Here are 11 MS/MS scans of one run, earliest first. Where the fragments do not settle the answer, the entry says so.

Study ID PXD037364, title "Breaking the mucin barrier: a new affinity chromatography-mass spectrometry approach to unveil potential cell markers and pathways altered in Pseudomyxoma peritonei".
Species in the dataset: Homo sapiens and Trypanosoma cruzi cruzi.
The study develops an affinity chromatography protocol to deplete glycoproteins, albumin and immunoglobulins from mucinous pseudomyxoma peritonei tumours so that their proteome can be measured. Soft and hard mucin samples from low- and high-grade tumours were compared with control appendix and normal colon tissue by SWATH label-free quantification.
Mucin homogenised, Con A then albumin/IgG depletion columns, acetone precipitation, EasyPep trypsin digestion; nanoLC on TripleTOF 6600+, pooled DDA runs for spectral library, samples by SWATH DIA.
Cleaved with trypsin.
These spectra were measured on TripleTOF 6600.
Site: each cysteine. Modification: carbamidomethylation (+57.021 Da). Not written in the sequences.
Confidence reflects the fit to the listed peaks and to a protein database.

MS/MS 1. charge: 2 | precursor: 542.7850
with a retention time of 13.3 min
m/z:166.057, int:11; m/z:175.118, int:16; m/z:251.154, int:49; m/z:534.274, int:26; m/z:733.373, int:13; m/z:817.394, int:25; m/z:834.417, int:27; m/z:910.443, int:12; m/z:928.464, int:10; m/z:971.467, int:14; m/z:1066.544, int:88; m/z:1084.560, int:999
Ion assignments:
  175.12 y1 +R
  733.37 y7
  834.42 y8 +T
  971.47 y9 +H
  251.15 b2 +LH
  910.44 b9
  817.39 y8-NH3
  534.27 precursor-NH3^2
  1084.56 precursor
Peptide: LHTSNSGGRR - 90%
PTMs: none
Theoretical neutral mass: 1083.5534 Da
Mass error: +1.9 ppm
Bonds covered: 4 of 9
From protein: Marginal zone B- and B1-cell-specific protein (MZB1, Q8WU39)
Residues: 71-80
Observed mass: 1083.555 Da

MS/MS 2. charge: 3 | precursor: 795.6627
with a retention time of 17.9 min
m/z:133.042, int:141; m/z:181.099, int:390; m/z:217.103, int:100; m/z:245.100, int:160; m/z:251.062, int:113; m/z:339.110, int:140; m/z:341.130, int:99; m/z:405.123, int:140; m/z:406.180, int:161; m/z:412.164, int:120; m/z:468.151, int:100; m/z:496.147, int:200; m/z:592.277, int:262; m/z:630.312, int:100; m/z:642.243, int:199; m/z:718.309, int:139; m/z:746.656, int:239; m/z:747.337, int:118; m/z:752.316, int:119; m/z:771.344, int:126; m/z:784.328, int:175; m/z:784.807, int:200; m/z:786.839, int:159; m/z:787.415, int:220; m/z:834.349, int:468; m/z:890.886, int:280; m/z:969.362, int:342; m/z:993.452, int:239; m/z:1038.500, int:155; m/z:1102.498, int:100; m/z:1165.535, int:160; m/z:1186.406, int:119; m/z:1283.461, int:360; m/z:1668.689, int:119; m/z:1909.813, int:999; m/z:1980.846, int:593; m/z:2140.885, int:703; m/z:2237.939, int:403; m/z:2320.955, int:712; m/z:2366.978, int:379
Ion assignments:
  406.18 y3 +CAR
  592.28 y5 +SV
  752.32 y6 +C
  969.36 y8 +GC
  1186.41 y10 +GC
  1283.46 y11 +P
  642.24 y11^2
  784.81 y13^2 +RE
  834.35 y14^2 +V
  890.89 y15^2 +L
  1909.81 y16 +E
  1980.85 y17 +A
  2140.89 y18 +C
  2237.94 y19 +P
  245.10 b2 +M(ox)P
  405.12 b3 +C
  1102.50 b9
  412.16 b4-CH4SO
  1038.50 b9-CH4SO
  217.10 a2
  133.04 immonium C(cam)
Peptide: M(ox)PCAELVREPGCGCCSVCAR - 99%
PTMs: oxidation on M1
Theoretical neutral mass: 2383.9622 Da
Mass error: +1.7 ppm
Bonds covered: 13 of 19
From protein: Insulin-like growth factor-binding protein 2 (IGFBP2, P18065)
Residues: 73-92
Observed mass: 2383.966 Da

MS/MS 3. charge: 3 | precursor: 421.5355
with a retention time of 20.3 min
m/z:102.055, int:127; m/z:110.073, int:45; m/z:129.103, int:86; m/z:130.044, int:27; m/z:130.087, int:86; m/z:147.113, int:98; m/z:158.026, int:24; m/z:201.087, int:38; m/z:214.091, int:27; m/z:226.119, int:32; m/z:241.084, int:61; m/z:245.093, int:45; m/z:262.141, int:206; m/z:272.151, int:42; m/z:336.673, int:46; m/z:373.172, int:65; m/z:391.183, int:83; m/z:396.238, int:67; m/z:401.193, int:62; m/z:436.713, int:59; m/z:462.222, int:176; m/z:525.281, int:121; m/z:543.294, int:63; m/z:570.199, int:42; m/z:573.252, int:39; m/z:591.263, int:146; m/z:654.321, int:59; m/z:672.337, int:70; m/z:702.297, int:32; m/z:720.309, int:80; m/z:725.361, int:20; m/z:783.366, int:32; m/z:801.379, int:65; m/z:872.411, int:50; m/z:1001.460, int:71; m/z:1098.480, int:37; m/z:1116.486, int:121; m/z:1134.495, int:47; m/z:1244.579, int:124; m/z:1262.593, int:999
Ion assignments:
  147.11 y1 +K
  262.14 y2 +D
  391.18 y3 +E
  462.22 y4 +A
  591.26 y5 +E
  720.31 y6 +E
  543.29 b4
  272.15 b4^2
  672.34 b5 +E
  336.67 b5^2
  801.38 b6 +E
  401.19 b6^2
  872.41 b7 +A
  436.71 b7^2
  1001.46 b8 +E
  1116.49 b9 +D
  129.10 y1-H2O
  130.09 y1-NH3
  373.17 y3-H2O
  573.25 y5-H2O
  702.30 y6-H2O
  396.24 b3-H2O
  525.28 b4-H2O
  654.32 b5-H2O
  783.37 b6-H2O
  1098.48 b9-H2O
  1262.59 precursor
  201.09 internal-EA
  102.06 immonium E
Peptide: RKEEEEAEDK - 99%
PTMs: none
Theoretical neutral mass: 1261.5786 Da
Mass error: +4.8 ppm
Bonds covered: 6 of 9
From protein: Calreticulin (CALR, P27797)
Residues: 376-385
Observed mass: 1261.585 Da

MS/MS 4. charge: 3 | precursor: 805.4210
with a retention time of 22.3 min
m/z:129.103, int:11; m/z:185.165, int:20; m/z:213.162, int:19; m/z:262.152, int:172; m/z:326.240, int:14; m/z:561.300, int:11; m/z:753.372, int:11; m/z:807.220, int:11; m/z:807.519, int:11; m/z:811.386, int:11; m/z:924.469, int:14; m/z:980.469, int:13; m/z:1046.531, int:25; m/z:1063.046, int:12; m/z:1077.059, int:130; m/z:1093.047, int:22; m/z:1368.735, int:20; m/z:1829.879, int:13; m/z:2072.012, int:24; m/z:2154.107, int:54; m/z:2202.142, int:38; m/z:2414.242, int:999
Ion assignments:
  262.15 y2 +SR
  561.30 y5 +VAE
  1046.53 y9
  2202.14 y19
  213.16 b2 +LV
  326.24 b3 +I
  1368.74 b12
  1077.06 b19^2
  1829.88 y16-NH3
  2072.01 y18-NH3
  1093.05 y19-NH3^2
  185.17 a2
Peptide: LVILEGELERSEERAEVAESR - 90%
PTMs: none
Theoretical neutral mass: 2413.2449 Da
Mass error: -1.5 ppm
Bonds covered: 5 of 20
Observed mass: 2413.241 Da

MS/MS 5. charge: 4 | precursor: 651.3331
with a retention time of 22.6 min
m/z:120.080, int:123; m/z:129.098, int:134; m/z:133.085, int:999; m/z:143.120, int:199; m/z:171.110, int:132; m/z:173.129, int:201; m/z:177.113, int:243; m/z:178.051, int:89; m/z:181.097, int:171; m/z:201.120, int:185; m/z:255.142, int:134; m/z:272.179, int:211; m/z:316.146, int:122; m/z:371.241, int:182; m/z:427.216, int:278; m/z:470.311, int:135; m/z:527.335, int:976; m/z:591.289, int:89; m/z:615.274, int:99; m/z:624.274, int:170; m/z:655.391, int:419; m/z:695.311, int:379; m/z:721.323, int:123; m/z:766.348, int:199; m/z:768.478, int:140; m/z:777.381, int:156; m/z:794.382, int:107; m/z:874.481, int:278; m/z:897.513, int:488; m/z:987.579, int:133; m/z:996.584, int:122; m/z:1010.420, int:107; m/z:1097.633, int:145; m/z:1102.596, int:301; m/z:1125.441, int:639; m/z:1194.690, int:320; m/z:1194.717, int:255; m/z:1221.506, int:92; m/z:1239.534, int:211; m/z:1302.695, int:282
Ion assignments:
  371.24 y3 +VPR
  470.31 y4 +V
  527.34 y5 +G
  655.39 y6 +Q
  768.48 y7 +L
  897.51 y8 +E
  996.58 y9 +V
  1097.63 y10 +T
  1194.69 y11 +P
  171.11 b2 +AV
  794.38 b8
  255.14 y2-NH3
  143.12 a2
  624.27 internal-PPNNSN
Peptide: AVPPNNSNAAEDDLPTVELQGVVPR - 90%
PTMs: none
Theoretical neutral mass: 2601.3035 Da
Mass error: -0.1 ppm
Bonds covered: 11 of 24
From protein: Coagulation factor XIII A chain (F13A1, P00488)
Residues: 14-38
Observed mass: 2601.303 Da

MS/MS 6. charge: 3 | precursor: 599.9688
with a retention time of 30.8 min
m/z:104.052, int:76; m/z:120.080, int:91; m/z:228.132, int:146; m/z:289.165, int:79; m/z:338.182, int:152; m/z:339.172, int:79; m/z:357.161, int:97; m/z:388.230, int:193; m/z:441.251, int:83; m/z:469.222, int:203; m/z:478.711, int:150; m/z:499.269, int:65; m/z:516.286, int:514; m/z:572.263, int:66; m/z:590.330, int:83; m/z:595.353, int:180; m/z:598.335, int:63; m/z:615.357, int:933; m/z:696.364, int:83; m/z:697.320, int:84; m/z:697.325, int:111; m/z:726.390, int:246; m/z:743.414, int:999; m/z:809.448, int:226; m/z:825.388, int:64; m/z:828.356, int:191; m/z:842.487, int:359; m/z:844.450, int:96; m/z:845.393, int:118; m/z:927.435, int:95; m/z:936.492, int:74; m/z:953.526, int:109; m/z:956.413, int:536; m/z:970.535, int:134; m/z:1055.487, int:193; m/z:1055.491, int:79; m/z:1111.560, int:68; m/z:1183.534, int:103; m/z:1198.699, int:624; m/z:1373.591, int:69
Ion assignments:
  289.17 y2 +NR
  388.23 y3 +V
  516.29 y4 +Q
  615.36 y5 +V
  743.41 y6 +Q
  842.49 y7 +V
  970.54 y8 +Q
  338.18 b3 +TVH
  469.22 b4 +M
  697.32 b6 +MP
  828.36 b7 +M
  956.41 b8 +Q
  478.71 b8^2
  1055.49 b9 +V
  1183.53 b10 +Q
  598.34 y5-NH3
  726.39 y6-NH3
  697.33 b12-NH3^2
  228.13 internal-QV
  357.16 internal-PMQ
  104.05 immonium M
Peptide: TVHMMPMQVQVQVNR - 99%
PTMs: none
Theoretical neutral mass: 1796.8848 Da
Mass error: -0.1 ppm
Bonds covered: 10 of 14
From protein: Mucin-2 (MUC2, Q02817)
Residues: 4662-4676
Observed mass: 1796.885 Da

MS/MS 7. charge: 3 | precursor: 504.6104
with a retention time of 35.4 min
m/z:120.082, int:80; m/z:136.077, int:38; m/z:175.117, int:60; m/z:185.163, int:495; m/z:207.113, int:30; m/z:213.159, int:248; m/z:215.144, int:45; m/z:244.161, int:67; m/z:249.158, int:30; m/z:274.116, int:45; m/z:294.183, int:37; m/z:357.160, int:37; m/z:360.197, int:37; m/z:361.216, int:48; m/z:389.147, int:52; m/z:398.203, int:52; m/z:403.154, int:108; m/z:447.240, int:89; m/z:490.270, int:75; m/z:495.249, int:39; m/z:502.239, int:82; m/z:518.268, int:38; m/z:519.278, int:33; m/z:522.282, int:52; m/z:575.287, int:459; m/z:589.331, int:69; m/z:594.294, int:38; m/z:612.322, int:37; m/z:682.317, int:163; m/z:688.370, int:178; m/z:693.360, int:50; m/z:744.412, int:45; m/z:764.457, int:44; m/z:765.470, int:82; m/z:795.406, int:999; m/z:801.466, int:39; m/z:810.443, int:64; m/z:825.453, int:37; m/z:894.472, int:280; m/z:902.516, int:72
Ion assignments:
  175.12 y1 +R
  360.20 y3 +GQ
  447.24 y4 +S
  518.27 y5 +A
  575.29 y6 +G
  688.37 y7 +I
  801.47 y8 +L
  902.52 y9 +T
  213.16 b2 +LV
  693.36 b6-H2O
  185.16 a2
  136.08 immonium Y
Peptide: LVAYYTLIGASGQR - 99%
PTMs: none
Theoretical neutral mass: 1510.8144 Da
Mass error: -3.3 ppm
Bonds covered: 9 of 13
From protein: Complement C3 (C3, P01024)
Residues: 531-544
Observed mass: 1510.809 Da

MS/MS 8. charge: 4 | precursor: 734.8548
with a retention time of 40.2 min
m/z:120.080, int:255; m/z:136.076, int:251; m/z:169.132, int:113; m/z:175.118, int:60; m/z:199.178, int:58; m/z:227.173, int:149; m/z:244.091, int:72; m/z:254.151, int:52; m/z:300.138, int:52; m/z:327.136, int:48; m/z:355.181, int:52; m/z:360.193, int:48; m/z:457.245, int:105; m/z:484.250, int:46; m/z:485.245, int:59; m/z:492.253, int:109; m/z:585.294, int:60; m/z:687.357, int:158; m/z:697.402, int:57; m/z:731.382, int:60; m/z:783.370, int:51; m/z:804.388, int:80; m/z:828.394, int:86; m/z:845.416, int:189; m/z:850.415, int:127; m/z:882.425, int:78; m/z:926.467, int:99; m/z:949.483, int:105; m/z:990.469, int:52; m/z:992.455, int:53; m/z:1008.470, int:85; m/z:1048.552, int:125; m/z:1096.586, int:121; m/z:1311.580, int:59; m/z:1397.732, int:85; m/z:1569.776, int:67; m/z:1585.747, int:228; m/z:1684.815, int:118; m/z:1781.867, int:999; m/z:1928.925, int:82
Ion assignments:
  175.12 y1 +R
  492.25 y4 +PGY
  1585.75 y13
  1684.82 y14 +V
  1781.87 y15 +P
  1928.93 y16 +F
  731.38 b6
  845.42 b7 +N
  1008.47 b8 +Y
  1311.58 y10-NH3
  882.43 y15-H2O^2
  484.25 b4-H2O
  485.25 b4-NH3
  585.29 b5-H2O
  828.39 b7-NH3
  990.47 b8-H2O
  254.15 internal-PVG
  120.08 immonium F
  136.08 immonium Y
Peptide: QPYITQNYFPVGTVVEYECRPGYR - 90%
PTMs: only the fixed ones
Theoretical neutral mass: 2935.3963 Da
Mass error: -2.1 ppm
Bonds covered: 8 of 23
From protein: Complement decay-accelerating factor (CD55, P08174)
Residues: 111-134
Observed mass: 2935.390 Da

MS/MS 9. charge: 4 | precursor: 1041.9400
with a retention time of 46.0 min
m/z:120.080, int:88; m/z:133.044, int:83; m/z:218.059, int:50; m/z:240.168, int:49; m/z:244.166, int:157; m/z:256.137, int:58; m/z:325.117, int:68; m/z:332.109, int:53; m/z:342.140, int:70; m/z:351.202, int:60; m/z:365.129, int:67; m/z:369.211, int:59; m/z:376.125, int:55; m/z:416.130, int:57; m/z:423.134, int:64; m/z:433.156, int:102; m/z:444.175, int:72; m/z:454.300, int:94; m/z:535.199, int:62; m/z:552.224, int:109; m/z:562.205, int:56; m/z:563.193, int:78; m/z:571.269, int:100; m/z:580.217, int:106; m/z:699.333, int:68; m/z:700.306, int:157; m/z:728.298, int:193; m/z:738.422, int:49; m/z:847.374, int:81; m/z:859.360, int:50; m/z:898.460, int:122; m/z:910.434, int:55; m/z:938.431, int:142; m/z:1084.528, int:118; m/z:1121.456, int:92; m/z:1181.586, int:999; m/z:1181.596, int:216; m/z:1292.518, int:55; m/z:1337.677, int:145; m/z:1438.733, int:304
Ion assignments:
  244.17 y2 +PK
  454.30 y4 +PL
  738.42 y6 +FH
  898.46 y7 +C
  1084.53 y8 +W
  1181.60 y9 +P
  1337.68 y11 +GV
  1438.73 y12 +T
  376.13 b3 +TNC
  433.16 b4 +G
  580.22 b5 +F
  847.37 b8 +PGI
  416.13 b4-NH3
  562.21 b5-H2O
  563.19 b5-NH3
  552.22 a5
  365.13 internal-CGF
  369.21 internal-PGIT
  423.13 internal-CFD
  571.27 internal-PGITSD
  728.30 internal-PWCFH
  120.08 immonium F
  133.04 immonium C(cam)
Peptide: TNCGFPGITSDQCFDNGCCFDSSVTGVPWCFHPLPK - 90%
PTMs: only the fixed ones
Theoretical neutral mass: 4163.7369 Da
Mass error: -1.4 ppm
Bonds covered: 12 of 35
From protein: Trefoil factor 2 (TFF2, Q03403)
Residues: 40-75
Observed mass: 4163.731 Da

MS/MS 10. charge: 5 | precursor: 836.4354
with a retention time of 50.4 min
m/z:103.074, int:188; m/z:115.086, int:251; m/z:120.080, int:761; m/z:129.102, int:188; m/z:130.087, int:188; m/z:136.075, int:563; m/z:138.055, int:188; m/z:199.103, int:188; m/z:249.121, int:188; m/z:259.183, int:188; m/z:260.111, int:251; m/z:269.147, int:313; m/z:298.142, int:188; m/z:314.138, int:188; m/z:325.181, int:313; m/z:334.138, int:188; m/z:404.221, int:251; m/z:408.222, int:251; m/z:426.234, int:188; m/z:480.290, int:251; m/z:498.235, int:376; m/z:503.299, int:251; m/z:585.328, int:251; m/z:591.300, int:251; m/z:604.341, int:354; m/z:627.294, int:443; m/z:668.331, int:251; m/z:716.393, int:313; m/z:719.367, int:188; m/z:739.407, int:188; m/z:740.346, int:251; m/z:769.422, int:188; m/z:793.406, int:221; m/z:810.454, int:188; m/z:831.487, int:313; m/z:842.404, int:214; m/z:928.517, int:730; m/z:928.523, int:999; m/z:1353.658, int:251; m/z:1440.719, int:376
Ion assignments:
  503.30 y4
  604.34 y5 +T
  831.49 y8 +GAV
  928.52 y9 +P
  1353.66 y12 +DFY
  1440.72 y13 +S
  426.23 b5
  129.10 y1-H2O
  130.09 y1-NH3
  668.33 y12-H2O^2
  408.22 b5-H2O
  769.42 b8-H2O
  115.09 a2
  120.08 immonium F
  136.08 immonium Y
Peptide: AAPSVTLFPPSSEELQANKATLVCLISDFYPGAVTVAWK - 60%
Observed mass: 4177.141 Da

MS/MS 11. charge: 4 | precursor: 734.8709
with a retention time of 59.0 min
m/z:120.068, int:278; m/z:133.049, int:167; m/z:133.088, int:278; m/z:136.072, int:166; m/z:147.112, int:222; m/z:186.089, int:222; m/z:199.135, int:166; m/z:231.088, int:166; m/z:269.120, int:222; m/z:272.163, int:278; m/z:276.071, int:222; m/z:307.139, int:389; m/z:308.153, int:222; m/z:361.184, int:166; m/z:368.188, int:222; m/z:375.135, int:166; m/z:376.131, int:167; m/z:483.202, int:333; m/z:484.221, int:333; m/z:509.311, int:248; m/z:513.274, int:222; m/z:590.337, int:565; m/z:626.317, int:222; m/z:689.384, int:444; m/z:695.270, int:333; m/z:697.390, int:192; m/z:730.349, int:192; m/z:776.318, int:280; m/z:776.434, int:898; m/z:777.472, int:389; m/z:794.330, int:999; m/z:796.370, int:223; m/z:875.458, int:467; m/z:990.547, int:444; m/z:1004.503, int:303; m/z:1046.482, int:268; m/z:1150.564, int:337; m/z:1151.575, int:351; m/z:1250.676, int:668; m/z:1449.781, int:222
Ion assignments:
  147.11 y1 +K
  307.14 y2 +C
  590.34 y5 +GLI
  776.43 y7 +SV
  990.55 y9 +DV
  1150.56 y10 +C
  695.27 b6
  794.33 b7 +V
  776.32 b7-H2O
  375.14 internal-VCD
  509.31 internal-PIGQL
  1151.58 y10 M+1
Peptide: ATM(ox)YPDVPIGQLGQTVVCDVSVGLICK - 90%
PTMs: oxidation on M3
Theoretical neutral mass: 2935.4493 Da
Mass error: +1.8 ppm
Bonds covered: 8 of 26
From protein: Mucin-2 (MUC2, Q02817)
Residues: 1825-1851
Observed mass: 2935.454 Da